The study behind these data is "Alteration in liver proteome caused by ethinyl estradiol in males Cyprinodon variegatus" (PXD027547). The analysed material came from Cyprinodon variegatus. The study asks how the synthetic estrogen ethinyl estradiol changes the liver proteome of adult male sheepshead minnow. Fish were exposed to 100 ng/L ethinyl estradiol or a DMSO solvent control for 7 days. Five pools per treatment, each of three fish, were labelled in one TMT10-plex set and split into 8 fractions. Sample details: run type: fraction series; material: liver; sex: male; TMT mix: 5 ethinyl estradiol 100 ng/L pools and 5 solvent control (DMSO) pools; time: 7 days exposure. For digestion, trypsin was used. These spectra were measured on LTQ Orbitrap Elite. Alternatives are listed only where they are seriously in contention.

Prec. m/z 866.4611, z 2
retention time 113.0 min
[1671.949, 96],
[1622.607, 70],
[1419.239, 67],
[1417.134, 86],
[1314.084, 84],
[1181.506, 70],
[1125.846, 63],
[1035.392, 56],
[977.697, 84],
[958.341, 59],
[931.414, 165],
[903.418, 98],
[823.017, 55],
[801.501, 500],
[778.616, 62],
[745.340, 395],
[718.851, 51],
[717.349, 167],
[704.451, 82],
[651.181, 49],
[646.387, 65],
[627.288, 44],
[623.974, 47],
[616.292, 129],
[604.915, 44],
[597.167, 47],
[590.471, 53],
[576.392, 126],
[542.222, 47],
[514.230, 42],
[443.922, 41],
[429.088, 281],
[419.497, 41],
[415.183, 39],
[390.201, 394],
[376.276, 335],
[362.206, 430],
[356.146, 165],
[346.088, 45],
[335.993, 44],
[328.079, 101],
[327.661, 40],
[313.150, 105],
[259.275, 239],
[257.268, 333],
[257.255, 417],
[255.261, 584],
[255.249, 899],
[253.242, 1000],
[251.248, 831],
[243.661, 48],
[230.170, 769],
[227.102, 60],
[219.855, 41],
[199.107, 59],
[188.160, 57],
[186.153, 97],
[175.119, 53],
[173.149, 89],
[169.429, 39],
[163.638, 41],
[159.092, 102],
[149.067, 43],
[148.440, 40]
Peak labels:
| m/z | ion |
|---|---|
| 376.276 | y1+ |
| 576.392 | y3+ |
| 704.451 | y4+ |
| 801.501 | y5+ |
| 390.201 | b1+ |
| 616.292 | b3+ |
| 745.340 | b4+ |
| 931.414 | b5+ |
| 362.206 | a1+ |
| 903.418 | a5+ |
| 313.150 | int. PQS |
| 356.146 | int. PEE |
| 542.222 | int. PEEW |
| 159.092 | imm(W) |
| 230.170 | cleaved tag |
Candidate sequences:
#1 (+229.16)-C(+57.02)PEEWPQSLK(+229.16) (confidence 99%)
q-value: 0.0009
Stretches of unproven order: P2-E3, S8-L9